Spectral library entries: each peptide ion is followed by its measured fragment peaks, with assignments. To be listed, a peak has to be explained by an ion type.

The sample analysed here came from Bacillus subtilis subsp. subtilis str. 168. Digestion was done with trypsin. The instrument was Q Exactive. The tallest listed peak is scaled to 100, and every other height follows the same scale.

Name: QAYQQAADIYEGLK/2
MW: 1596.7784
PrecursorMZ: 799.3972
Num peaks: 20
101.071 10 a1
129.102 16 y1-H2O
130.087 6 y1-NH3
136.076 100 imm(Y)
147.113 15 y1
172.108 29 a2
182.093 22 b2-H2O
200.104 16 b2
292.130 17 internal YQ
317.220 17 y3
345.158 6 b3-H2O
363.169 13 b3
446.260 7 y4
602.251 9 b5-NH3
609.324 16 y5
722.414 9 y6
908.475 18 y8
979.501 40 y9
1218.590 11 y11-NH3
1398.688 13 y12
P(correct): 0.99